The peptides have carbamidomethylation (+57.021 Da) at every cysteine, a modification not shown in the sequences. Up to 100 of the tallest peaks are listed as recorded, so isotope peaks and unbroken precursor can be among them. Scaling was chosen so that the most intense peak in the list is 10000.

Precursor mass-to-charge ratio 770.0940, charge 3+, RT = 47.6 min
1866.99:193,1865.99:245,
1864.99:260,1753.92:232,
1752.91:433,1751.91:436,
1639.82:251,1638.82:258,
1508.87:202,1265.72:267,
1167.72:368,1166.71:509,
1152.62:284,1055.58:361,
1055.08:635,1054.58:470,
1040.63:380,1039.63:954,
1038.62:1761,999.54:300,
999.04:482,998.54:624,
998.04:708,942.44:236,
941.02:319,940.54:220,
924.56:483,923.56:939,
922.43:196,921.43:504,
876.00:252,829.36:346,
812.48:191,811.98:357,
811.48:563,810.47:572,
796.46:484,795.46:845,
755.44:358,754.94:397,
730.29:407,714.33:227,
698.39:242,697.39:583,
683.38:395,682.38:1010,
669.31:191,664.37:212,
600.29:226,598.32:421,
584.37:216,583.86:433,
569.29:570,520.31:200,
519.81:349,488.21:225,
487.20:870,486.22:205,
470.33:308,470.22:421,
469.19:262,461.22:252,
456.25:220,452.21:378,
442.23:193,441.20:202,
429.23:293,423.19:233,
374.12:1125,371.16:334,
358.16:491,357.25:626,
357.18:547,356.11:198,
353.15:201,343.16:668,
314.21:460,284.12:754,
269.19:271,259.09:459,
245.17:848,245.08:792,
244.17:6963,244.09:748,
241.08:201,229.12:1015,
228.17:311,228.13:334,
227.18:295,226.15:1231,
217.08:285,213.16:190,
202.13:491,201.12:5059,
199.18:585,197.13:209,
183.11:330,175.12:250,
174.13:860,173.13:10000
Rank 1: SLLDEEINEVKPGESVVLIPK
P(correct): 99%
Next best: n/a
Error: +1.2 ppm
Share of listed intensity explained: 79%
Cleavages seen: 10 of 20
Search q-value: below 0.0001
From protein: Chromosome partitioning protein ParB (VSAL_I0059, B6EP08)
Taxon: Aliivibrio salmonicida
Order not shown by the fragments: S1-L2, E6-I7, N8-V10, P12-V17, P20-K21
Ion assignments: 244.17 y2, 357.25 y3, 470.33 y4, 1038.62 y10, 519.81 y10++, 1166.71 y11, 583.86 y11++, 1508.87 y14, 754.94 y14++, 876.00 y16++, 998.04 y18++, 1054.58 y19++, 201.12 b2, 314.21 b3, 429.23 b4, 226.15 y2-H2O, 923.56 y9-H2O, 183.11 b2-H2O, 669.31 b6-H2O, 173.13 a2, 199.18 LL-CO internal, 213.16 VL internal, 217.08 ES internal, 227.18 LL internal, 228.13 IN internal, 228.17 VK internal, 229.12 LD internal, 241.08 EE-H2O internal, 244.09 NE internal, 245.08 DE internal, 259.09 EE internal, 284.12 PGE internal, 343.16 NEV internal, 356.11 DEE-H2O internal, 357.18 EIN internal, 358.16 LDE internal, 371.16 PGES internal, 374.12 DEE internal, 456.25 INEV internal, 470.22 PGESV internal, 486.22 EEIN internal, 487.20 LDEE internal, 569.29 PGESVV internal, 174.13 a2 13C, 202.13 b2 13C, 245.17 y2 13C, 488.21 LDEE internal 13C, 520.31 y10++ 13C, 584.37 y11++ 13C, 755.44 y14++ 13C, 924.56 y9-H2O 13C, 998.54 y18++ 13C, 999.04 y18++ 13C2, 999.54 y18++ 13C3, 1039.63 y10 13C, 1040.63 y10 13C2, 1055.08 y19++ 13C, 1055.58 y19++ 13C2, 1167.72 y11 13C

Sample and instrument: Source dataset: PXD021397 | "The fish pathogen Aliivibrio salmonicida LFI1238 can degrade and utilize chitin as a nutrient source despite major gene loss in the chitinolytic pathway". Organism of origin: Aliivibrio salmonicida LFI1238. Recorded for this sample: strain: LFI1238; medium: minimal medium with 1% beta-chitin as sole carbon source; time: mid-exponential phase. The digest was prepared with trypsin. Precursors were fragmented using HCD; instrument: Q Exactive.